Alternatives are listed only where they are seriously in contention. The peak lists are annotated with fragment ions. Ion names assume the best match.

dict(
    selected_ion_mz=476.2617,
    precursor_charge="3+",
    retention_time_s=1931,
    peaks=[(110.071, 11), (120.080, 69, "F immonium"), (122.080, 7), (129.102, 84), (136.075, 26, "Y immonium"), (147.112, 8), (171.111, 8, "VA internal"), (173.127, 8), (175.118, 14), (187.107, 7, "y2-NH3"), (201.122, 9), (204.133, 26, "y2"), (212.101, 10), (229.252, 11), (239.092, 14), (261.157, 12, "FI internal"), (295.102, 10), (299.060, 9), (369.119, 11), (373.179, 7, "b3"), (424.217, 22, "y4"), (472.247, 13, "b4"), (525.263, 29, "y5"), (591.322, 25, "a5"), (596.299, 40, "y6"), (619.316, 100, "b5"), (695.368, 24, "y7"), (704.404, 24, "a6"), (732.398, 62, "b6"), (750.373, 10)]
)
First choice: SREVFIVATGYKG 0.99
Formula: C65H103N17O19
Theoretical neutral mass: 1425.7616 Da
Precursor error: +1.2 ppm
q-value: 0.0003
From protein: Ribosomal RNA large subunit methyltransferase E (rlmE, Q9KU87)
Position in protein: 197-209
Species: Vibrio cholerae
Observed mass: 1425.763 Da
Residues the ladder does not order: S1-E3, G10-Y11, K12-G13

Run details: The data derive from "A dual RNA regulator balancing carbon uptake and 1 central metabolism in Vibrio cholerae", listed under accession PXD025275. In terms of species, the sample is from Vibrio cholerae O1 biovar El Tor str. N16961. Experimental condition: material: cell lysate immunoprecipitate; genotype: wild type with empty vector control; treatment: anti-FLAG pull-down; medium: LB; time: mid-log phase. Digestion was done with trypsin. The instrument was Q Exactive Plus, and the fragmentation method was HCD.